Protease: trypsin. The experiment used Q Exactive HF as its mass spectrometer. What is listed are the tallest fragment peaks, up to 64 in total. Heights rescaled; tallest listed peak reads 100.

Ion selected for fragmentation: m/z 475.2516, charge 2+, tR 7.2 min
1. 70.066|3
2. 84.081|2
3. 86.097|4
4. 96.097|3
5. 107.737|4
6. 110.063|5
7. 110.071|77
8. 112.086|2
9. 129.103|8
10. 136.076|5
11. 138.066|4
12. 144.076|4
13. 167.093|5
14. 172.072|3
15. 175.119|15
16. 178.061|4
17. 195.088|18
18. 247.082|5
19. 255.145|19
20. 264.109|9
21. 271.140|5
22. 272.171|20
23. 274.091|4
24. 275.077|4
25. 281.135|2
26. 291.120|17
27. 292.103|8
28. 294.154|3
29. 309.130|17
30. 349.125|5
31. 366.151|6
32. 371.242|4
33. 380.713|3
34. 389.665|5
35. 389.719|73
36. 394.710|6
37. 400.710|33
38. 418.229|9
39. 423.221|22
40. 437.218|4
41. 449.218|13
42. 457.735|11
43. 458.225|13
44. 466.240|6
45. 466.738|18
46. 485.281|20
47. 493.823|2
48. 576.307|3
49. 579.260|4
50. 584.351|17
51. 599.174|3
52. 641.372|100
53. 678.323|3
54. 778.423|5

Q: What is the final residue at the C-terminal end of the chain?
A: It is arginine (R).

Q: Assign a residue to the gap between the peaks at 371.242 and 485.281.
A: Difference 114.039, in line with asparagine (N) (residue mass 114.043).

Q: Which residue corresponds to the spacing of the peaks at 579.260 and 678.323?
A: With a residue mass of 99.068, valine (V) matches the gap of 99.063.

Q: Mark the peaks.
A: 70.066 = P immonium; 110.071 = H immonium; 112.086 = R-NH3 immonium; 144.076 = a2; 167.093 = int(GH-CO); 172.072 = b2; 175.119 = y1; 195.088 = int(GH); 255.145 = y2-NH3; 271.140 = int(GVN); 272.171 = y2; 281.135 = a3; 291.120 = b3-H2O; 292.103 = b3-NH3; 294.154 = int(HGV); 309.130 = b3; 349.125 = b4-NH3; 366.151 = b4; 371.242 = y3; 389.719 = y7++; 418.229 = y8++; 466.240 = precursor-H2O++; 466.738 = precursor-NH3++; 485.281 = y4; 579.260 = b6; 584.351 = y5; 641.372 = y6; 678.323 = b7; 778.423 = y7

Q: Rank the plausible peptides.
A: NGHGVNVPR - 99%

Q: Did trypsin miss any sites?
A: Zero missed sites.

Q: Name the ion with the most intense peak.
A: m/z 641.372 is y6: the last 6 residues (GVNVPR), charge 1+.